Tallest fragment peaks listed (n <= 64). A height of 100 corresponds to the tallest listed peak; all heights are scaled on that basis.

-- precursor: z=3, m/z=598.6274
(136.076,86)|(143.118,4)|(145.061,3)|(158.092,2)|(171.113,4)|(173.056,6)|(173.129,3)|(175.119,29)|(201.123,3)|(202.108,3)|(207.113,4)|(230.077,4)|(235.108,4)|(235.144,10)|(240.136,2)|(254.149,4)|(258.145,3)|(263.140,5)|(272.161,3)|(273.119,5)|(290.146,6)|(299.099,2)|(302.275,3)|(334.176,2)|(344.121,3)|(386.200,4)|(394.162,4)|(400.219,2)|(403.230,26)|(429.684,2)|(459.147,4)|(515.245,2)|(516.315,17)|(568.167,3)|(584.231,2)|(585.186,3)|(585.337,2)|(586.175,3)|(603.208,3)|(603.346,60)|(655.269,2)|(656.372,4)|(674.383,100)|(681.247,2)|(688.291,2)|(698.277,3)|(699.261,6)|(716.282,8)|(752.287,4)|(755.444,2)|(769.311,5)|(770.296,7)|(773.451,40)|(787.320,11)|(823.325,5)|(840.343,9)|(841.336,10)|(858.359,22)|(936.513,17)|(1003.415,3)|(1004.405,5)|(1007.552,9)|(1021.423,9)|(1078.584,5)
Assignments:
imm Y: 136.076
internal GL-CO: 143.118
a2: 145.061
y1-NH3: 158.092
internal GL: 171.113
b2: 173.056
internal SL-CO: 173.129
y1: 175.119
internal SL: 201.123
internal AY-CO: 207.113
b3: 230.077
internal AY: 235.108
internal YV-CO: 235.144
internal SGL-H2O: 240.136
internal ASL-H2O: 254.149
internal SGL: 258.145
internal YV: 263.140
internal ASL: 272.161
y2-NH3: 273.119
y2: 290.146
internal AYV: 334.176
b4: 344.121
y3-NH3: 386.200
y3: 403.230
b5: 459.147
y4: 516.315
b7-H2O: 585.186
y5-H2O: 585.337
b7-NH3: 586.175
y5: 603.346
y6-H2O: 656.372
y6: 674.383
a8: 688.291
b8-H2O: 698.277
b8-NH3: 699.261
b8: 716.282
y7-H2O: 755.444
b9-H2O: 769.311
b9-NH3: 770.296
y7: 773.451
b9: 787.320
b10-H2O: 840.343
b10-NH3: 841.336
b10: 858.359
y8: 936.513
b11-H2O: 1003.415
b11-NH3: 1004.405
y9: 1007.552
b11: 1021.423
y10: 1078.584
Match: DGGNDSGLAAYVASLIDR
Confidence in the match: 99%
Modifications: none; Formula: C75H120N22O29; Calculated mass: 1792.8592 Da; Mass error: +0.7 ppm; Explained intensity: 94%; Bond coverage: 14 of 17; From protein: Glycolate Oxidase (GOX, D8LDI6); Protein positions: 221-238; Organism: Ectocarpus siliculosus; Observed mass: 1792.860 Da

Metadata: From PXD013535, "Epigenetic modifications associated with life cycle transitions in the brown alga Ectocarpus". The biological material was derived from Ectocarpus siliculosus. The sample: strain: Ec32; material: histones from isolated nuclei; extract: acid-extracted histones, SDS-PAGE gel band, protease digest. Digestion: trypsin. MS instrument: Q Exactive HF-X | fragmentation: HCD.